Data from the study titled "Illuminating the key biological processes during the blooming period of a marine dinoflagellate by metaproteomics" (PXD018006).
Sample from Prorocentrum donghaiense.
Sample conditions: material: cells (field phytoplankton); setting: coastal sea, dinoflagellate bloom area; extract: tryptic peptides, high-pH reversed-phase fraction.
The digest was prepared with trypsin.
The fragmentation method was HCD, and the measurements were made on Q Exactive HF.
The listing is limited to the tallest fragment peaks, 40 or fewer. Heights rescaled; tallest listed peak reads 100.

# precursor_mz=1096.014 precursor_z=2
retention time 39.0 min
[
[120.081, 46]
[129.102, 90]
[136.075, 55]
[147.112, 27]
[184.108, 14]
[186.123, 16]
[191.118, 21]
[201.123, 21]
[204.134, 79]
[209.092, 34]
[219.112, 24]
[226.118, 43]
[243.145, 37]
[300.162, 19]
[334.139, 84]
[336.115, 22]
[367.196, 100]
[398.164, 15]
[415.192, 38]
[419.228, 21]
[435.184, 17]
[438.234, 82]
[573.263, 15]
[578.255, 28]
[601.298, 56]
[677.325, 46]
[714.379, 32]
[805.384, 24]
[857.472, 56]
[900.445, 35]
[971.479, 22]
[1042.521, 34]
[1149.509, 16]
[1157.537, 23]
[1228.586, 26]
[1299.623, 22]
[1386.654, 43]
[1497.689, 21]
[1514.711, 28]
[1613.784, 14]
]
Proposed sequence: DKGDYVQ[Deamidated]AAAEAAGELYAYGK
Probability: 80%
Also possible: nothing close
Precursor neutral mass: 2190.013 Da
Peak annotations:
* 129.102 = y(1)-18
* 136.075 = immonium Y
* 147.112 = y(1)
* 186.123 = y(2)-18
* 204.134 = y(2)
* 226.118 = b(2)-18
* 336.115 = GDY internal
* 367.196 = y(3)
* 398.164 = b(4)-18
* 435.184 = GDYV internal
* 438.234 = y(4)
* 601.298 = y(5)
* 714.379 = y(6)
* 900.445 = y(8)
* 971.479 = y(9)
* 1042.521 = y(10)
* 1149.509 = b(11)